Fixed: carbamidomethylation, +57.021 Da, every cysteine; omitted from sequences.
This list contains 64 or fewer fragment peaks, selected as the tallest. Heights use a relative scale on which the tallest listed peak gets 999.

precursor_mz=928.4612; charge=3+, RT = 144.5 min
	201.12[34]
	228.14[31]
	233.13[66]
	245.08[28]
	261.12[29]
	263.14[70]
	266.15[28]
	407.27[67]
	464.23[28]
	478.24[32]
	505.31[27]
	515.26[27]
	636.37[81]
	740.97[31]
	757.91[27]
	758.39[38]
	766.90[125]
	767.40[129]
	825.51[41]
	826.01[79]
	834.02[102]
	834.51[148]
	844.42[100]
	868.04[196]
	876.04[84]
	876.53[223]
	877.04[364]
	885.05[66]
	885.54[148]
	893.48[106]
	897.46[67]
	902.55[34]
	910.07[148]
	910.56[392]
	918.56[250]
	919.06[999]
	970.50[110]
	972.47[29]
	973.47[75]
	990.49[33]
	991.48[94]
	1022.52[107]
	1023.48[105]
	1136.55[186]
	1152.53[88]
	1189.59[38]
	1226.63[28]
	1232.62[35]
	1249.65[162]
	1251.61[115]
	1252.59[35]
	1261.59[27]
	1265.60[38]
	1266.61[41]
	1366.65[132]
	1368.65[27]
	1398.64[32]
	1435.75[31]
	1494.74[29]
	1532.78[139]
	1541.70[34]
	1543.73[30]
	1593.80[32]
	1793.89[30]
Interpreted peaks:
407.27: y(3)
636.37: y(5)
893.48: y(7)
1022.52: y(8)
1136.55: y(9)
1249.65: y(10)
1435.75: y(12)
1532.78: y(13)
766.90: y(13) 2+
970.50: y(16) 2+
844.42: b(8)
991.48: b(9)
1251.61: b(11)
1232.62: y(10)-NH3
757.91: y(13)-H2O 2+
758.39: y(13)-NH3 2+
973.47: b(9)-H2O
767.40: y(13) 2+ M+1
Proposed peptide: GQ[+0.9840]LTTDQVFPYPSVLNEEQTQFLK
Match confidence: 0.45
Could also be: GQLTTDQ[+0.9840]VFPYPSVLNEEQTQFLK (0.40)
The doubt is over which residue is modified.
Organism: Homo sapiens; Measured neutral mass: 2782.362 Da

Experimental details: The sample originates from Homo sapiens. Sample conditions: run type: fraction series; material: cell lysate tryptic digest; method: 2D SCX-RP UHPLC-MS/MS, long gradients; fraction: SCX 10 mM salt step. Cleavage enzyme: trypsin. Fragmented by HCD.